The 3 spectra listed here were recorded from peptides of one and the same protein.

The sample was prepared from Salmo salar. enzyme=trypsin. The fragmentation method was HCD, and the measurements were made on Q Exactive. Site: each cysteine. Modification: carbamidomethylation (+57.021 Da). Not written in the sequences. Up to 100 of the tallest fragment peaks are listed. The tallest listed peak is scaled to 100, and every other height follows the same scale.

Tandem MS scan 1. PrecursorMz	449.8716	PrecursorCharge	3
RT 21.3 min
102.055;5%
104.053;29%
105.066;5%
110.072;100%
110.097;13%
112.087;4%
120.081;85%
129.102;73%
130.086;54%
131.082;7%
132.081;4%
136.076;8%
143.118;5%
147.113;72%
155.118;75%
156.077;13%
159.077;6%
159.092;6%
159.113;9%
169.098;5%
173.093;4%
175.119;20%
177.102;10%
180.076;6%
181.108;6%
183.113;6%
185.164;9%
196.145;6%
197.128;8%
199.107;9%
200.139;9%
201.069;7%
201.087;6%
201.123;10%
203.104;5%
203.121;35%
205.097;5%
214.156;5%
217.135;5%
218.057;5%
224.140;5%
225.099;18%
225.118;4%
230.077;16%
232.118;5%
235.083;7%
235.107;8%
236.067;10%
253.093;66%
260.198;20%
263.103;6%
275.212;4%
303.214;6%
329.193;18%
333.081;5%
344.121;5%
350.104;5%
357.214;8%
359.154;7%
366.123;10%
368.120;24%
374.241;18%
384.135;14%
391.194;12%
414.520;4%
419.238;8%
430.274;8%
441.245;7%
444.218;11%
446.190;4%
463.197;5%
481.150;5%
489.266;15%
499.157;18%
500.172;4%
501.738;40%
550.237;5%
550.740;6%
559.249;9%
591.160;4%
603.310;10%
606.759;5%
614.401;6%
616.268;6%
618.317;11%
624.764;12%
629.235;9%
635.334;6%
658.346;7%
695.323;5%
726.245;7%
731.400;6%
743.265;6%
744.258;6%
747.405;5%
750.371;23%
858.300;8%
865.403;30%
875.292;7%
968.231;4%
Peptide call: VMDHDFNDNLK
Posterior probability: 0.99
Peak identities:
110.07	immonium H
120.08	immonium F
129.10	y1-H2O
147.11	y1
253.09	DH internal
130.09	y1-NH3
501.74	y8++
203.12	a2
865.40	y7
104.05	immonium M
368.12	DHD internal
750.37	y6
260.20	y2
374.24	y3
499.16	MDHD internal
225.10	DH-CO internal
230.08	ND internal
489.27	y4
384.14	MDH internal
624.76	y10++
603.31	y5
559.25	y9++
357.21	y3-NH3
235.11	DF-CO internal
263.10	DF internal
616.27	y10-NH3++
550.74	y9-NH3++
550.24	y9-H2O++
344.12	NDN internal

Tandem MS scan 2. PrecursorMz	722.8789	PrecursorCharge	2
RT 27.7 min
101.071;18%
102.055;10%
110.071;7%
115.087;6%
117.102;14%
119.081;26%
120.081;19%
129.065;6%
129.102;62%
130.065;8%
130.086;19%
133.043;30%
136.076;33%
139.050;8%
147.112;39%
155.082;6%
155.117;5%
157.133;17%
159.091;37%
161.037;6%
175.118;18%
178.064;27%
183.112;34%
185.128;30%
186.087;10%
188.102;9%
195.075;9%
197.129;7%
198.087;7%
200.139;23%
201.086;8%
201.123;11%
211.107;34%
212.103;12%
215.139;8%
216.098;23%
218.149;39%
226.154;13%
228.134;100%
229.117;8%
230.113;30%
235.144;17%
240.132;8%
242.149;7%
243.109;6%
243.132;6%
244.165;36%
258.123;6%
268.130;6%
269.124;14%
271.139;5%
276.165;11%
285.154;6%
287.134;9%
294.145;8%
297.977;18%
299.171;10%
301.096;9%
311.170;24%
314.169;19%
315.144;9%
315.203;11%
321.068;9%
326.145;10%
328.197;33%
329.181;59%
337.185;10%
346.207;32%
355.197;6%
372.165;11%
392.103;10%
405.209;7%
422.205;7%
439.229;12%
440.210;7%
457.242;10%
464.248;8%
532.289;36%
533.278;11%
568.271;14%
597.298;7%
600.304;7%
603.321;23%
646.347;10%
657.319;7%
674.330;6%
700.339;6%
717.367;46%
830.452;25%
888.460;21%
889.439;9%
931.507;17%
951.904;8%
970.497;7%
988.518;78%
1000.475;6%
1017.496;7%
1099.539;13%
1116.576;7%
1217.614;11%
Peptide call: LNTQGTINAWQAK
Posterior probability: 0.99
Peak identities:
228.13	b2
988.52	y9
129.10	y1-H2O
329.18	b3
717.37	y6
147.11	y1
218.15	y2
159.09	immonium W
532.29	y4
211.11	b2-NH3
328.20	y3-H2O
346.21	y3
230.11	TQ internal
830.45	y7
311.17	b3-H2O
200.14	a2
216.10	NT internal
603.32	y5
130.09	y1-NH3
101.07	immonium Q
931.51	y8
269.12	TQG-H2O internal
1099.54	b10
212.10	TQ-H2O internal
439.23	b4-H2O
201.12	y2-NH3
1217.61	y11
372.17	NAW internal
299.17	INA internal
457.24	b4
186.09	QG internal
315.14	WQ internal
188.10	NT-CO internal
287.13	TQG internal
215.14	TI internal
1116.58	y10
440.21	b4-NH3
197.13	TI-H2O internal
600.30	y11-H2O++
198.09	NT-H2O internal
970.50	y9-H2O
597.30	b6-H2O
700.34	y6-NH3
258.12	AW internal
Looks chimeric with: IAELENQLQETR, 2+, precursor 722.38. Ions: y1 175.12, b2 185.13, y2 276.17, b3 314.17, y3 405.21, y5 646.35, y8 1017.50

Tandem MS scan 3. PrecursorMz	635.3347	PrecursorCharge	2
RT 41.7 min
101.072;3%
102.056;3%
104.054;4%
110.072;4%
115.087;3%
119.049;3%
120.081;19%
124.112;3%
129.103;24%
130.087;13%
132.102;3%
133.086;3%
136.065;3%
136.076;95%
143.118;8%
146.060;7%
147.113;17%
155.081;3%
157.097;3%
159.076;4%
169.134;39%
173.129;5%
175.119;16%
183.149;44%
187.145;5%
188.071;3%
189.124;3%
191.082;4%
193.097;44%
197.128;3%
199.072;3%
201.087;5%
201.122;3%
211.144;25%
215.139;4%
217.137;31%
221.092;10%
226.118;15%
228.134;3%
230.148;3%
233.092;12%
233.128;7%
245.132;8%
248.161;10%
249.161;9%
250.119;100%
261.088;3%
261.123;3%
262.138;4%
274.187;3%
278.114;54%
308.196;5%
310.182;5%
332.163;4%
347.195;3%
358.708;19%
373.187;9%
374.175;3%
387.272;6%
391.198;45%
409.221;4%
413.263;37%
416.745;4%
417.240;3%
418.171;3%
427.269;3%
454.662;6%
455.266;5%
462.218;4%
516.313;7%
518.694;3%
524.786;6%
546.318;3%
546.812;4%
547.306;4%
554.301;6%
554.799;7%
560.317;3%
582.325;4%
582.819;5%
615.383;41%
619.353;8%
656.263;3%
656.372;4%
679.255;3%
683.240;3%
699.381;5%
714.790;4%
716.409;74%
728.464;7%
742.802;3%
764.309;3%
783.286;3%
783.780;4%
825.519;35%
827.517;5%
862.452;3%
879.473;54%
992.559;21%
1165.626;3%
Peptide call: NYIYPPIFSR
Posterior probability: 0.99
Peak identities:
250.12	a2
136.08	immonium Y
716.41	y6
278.11	b2
879.47	y7
391.20	b3
183.15	PI-CO internal
211.14	PI internal
992.56	y8
120.08	immonium F
358.71	y6++
175.12	y1
373.19	b3-H2O
619.35	y5
233.13	YP-CO internal
308.20	PPI internal
699.38	y6-NH3
310.18	y5++
455.27	PPIF internal
409.22	y3
261.09	b2-NH3
261.12	YP internal
374.18	b3-NH3
862.45	y7-NH3

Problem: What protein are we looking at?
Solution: ferroxidase (f5, A0A1S3NXF1).